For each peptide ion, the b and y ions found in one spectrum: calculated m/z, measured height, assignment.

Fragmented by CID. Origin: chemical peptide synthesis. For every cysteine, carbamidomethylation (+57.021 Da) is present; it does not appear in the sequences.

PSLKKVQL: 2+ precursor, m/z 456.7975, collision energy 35
185.092 14 b2
260.160 4 y2
298.176 6 b3
308.213 3 y5^2+
327.221 1 b6^2+
359.229 6 y3
364.755 10 y6^2+
391.250 100 b7^2+
408.271 49 y7^2+
426.271 10 b4
487.324 13 y4
554.366 6 b5
615.419 25 y5
653.434 13 b6
728.503 27 y6
781.493 6 b7
815.535 14 y7

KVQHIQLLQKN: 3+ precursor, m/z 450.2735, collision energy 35
133.061 12 y1
228.171 3 b2
247.148 3 b4^2+
261.156 15 y2
303.690 15 b5^2+
308.195 3 y5^2+
356.229 6 b3
367.719 39 b6^2+
372.224 27 y6^2+
389.214 18 y3
424.261 58 b7^2+
428.766 58 y7^2+
480.803 55 b8^2+
493.288 64 b4
497.296 24 y8^2+
502.298 30 y4
544.832 100 b9^2+
561.325 30 y9^2+
606.372 24 b5
608.880 94 b10^2+
610.859 94 y10^2+
615.382 61 y5
734.431 9 b6
743.441 15 y6
847.515 6 b7
960.599 15 b8
1088.657 9 b9

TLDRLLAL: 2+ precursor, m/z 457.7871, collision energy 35
132.102 7 y1
203.139 48 y2
215.139 17 b2
300.179 1 b5^2+
316.223 6 y3
330.166 6 b3
356.721 9 b6^2+
392.240 44 b7^2+
407.263 4 y7^2+
429.307 7 y4
486.267 3 b4
585.408 4 y5
599.351 9 b5
700.435 59 y6
712.435 100 b6
783.472 67 b7

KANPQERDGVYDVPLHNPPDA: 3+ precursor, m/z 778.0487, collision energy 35
302.135 5 y3
399.187 34 y4
430.717 1 y8^2+
470.236 4 b8^2+
513.230 4 y5
548.281 3 b10^2+
629.812 3 b11^2+
650.289 2 y6
668.336 1 b6
687.326 20 b12^2+
736.860 14 b13^2+
754.854 3 y14^2+
763.373 1 y7
832.905 2 y15^2+
841.928 6 b15^2+
860.426 10 y8
897.426 2 y16^2+
910.458 28 b16^2+
939.464 1 b8
959.495 16 y9
961.456 2 y17^2+
967.479 100 b17^2+
1009.982 9 y18^2+
1016.006 6 b18^2+
1067.003 6 y19^2+
1074.521 2 y10
1102.522 13 y20^2+
1373.644 3 b12
1472.713 3 b13

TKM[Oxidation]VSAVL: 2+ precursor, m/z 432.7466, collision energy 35
132.102 16 y1
230.150 6 b2
231.170 14 y2
302.207 3 y3
317.665 5 b6^2+
367.199 92 b7^2+
377.185 9 b3
389.239 17 y4
476.254 25 b4
488.308 2 y5
563.286 8 b5
634.323 29 b6
635.343 19 y6
733.391 100 b7

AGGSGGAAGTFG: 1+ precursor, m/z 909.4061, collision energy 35
452.214 7 y5
458.199 14 b7
523.251 11 y6
529.237 25 b8
580.273 5 y7
586.258 11 b9
637.294 11 y8
687.306 43 b10
724.326 7 y9
781.348 25 y10
834.374 100 b11
838.369 5 y11

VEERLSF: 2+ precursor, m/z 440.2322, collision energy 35
166.086 50 y1
229.118 47 b2
253.118 18 y2
261.655 3 y4^2+
326.177 8 y5^2+
357.693 28 b6^2+
358.161 28 b3
366.202 13 y3
390.698 9 y6^2+
522.303 11 y4
627.346 16 b5
651.346 100 y5
714.378 70 b6
780.389 10 y6

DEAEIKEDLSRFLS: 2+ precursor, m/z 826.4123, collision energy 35
245.077 11 b2
316.114 17 b3
445.157 42 b4
522.303 16 y4
547.796 11 y9^2+
558.241 16 b5
604.338 18 y10^2+
609.336 23 y5
643.815 39 b11^2+
668.859 5 y11^2+
686.336 7 b6
704.378 41 y12^2+
717.349 40 b12^2+
722.420 50 y6
768.899 54 y13^2+
773.891 100 b13^2+
815.378 12 b7
837.446 32 y7
930.405 29 b8
966.489 83 y8
1043.489 8 b9
1094.584 79 y9
1130.521 3 b10
1207.668 30 y10
1286.622 7 b11
1336.711 4 y11
1407.748 2 y12
1433.691 3 b12

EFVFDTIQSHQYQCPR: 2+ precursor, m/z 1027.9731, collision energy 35
376.187 3 b3
432.202 26 y3
523.255 2 b4
560.261 22 y4
602.785 3 b10^2+
638.282 7 b5
658.812 6 y10^2+
709.336 58 y11^2+
723.324 66 y5
739.330 6 b6
766.849 20 y12^2+
812.376 1 b13^2+
840.383 44 y13^2+
851.383 61 y6
852.414 35 b7
889.918 21 y14^2+
940.917 2 b15^2+
963.452 14 y15^2+
980.472 7 b8
988.442 58 y7
1067.504 3 b9
1075.474 100 y8
1203.532 88 y9
1204.563 70 b10
1316.616 29 y10
1332.622 21 b11
1417.664 25 y11
1495.685 14 b12
1532.691 12 y12
1623.744 17 b13
1679.760 7 y13
1783.774 7 b14

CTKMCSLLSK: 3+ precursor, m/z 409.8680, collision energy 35
147.113 12 y1
174.118 2 y3^2+
230.660 7 y4^2+
234.145 33 y2
261.114 2 b4^2+
262.086 9 b2
341.129 16 b5^2+
347.229 100 y3
354.191 12 y6^2+
384.646 16 b6^2+
390.181 7 b3
419.712 5 y7^2+
441.188 12 b7^2+
460.313 51 y4
483.759 79 y8^2+
497.730 7 b8^2+
521.221 12 b4
534.283 49 y9^2+
541.246 16 b9^2+
547.345 49 y5
681.252 5 b5
707.376 14 y6
768.284 12 b6
838.416 7 y7
881.368 9 b7

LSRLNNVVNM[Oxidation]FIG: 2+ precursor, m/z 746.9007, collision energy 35
336.192 2 y3
357.224 5 b3
448.769 1 b8^2+
470.309 5 b4
483.227 4 y4
505.791 2 b9^2+
579.308 20 b10^2+
584.352 10 b5
597.270 24 y5
646.843 6 y11^2+
652.843 100 b11^2+
690.359 24 y12^2+
696.339 22 y6
698.394 11 b6
709.385 91 b12^2+
795.407 4 y7
797.463 41 b7
896.531 66 b8
909.450 5 y8
1010.574 12 b9
1023.493 3 y9
1136.577 4 y10
1157.609 14 b10
1304.678 7 b11

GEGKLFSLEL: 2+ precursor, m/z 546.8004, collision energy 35
187.071 6 b2
243.140 32 b5^2+
244.093 4 b3
261.145 16 y2
372.188 9 b4
374.229 4 y3
416.732 6 b8^2+
425.258 3 y7^2+
453.768 4 y8^2+
461.261 48 y4
481.253 100 b9^2+
485.272 11 b5
518.290 12 y9^2+
608.329 14 y5
632.340 54 b6
719.372 8 b7
721.413 5 y6
832.456 42 b8
849.508 4 y7
906.529 23 y8
961.499 24 b9